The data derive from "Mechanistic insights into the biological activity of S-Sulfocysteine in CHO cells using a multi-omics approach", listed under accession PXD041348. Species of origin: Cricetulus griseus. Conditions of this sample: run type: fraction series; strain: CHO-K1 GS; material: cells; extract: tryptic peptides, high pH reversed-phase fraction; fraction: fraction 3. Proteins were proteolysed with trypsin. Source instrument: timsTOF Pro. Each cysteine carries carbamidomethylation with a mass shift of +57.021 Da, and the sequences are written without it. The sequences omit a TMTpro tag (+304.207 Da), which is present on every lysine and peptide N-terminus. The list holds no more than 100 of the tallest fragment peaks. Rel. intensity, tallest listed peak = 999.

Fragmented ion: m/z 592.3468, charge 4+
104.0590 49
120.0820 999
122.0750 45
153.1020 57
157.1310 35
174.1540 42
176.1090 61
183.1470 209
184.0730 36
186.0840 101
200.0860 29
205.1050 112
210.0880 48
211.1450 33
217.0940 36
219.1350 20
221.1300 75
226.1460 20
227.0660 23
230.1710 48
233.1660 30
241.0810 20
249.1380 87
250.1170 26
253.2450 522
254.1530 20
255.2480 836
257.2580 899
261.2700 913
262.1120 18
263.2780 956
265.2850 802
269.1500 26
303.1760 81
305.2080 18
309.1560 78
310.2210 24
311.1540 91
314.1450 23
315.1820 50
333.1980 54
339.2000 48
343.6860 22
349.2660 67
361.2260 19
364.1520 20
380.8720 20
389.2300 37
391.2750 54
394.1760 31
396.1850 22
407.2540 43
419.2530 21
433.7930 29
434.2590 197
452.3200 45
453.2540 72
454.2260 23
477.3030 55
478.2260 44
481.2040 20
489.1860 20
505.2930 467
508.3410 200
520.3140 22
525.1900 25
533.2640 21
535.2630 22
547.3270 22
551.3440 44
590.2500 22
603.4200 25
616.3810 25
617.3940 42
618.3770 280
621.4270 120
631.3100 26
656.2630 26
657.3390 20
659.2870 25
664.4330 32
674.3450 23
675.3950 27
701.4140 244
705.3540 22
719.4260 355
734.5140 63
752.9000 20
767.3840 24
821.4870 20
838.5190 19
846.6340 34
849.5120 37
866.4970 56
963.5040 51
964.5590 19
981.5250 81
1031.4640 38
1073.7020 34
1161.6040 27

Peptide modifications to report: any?
No, there is none to report.

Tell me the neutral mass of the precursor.
Applying (m/z − 1.00728) × 4 yields 2365.358 Da.

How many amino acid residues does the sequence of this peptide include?
Length: 16 residues.

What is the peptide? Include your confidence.
1. EALTFDQANPIQILGK (confidence 99%)

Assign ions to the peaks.
120.0820 F immonium | 314.1450 int(QAN) | 364.1520 int(TFD) | 434.2590 b1 | 477.3030 a2 | 505.2930 b2 | 508.3410 y2 | 603.4200 y3-H2O | 618.3770 b3 | 621.4270 y3 | 701.4140 b4-H2O | 719.4260 b4 | 734.5140 y4 | 866.4970 b5 | 963.5040 b6-H2O | 981.5250 b6

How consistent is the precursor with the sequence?
Taking 592.3448 as the calculated m/z, the error equals +3.3 ppm.

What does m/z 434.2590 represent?
m/z 434.2590 is assigned as b1, that is, the first residue (E), charge 1+.

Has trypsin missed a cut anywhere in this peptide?
Missed sites: 0.

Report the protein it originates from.
Phospholipase A-2-activating protein (Plaa, G3HH63), residues 539 to 554.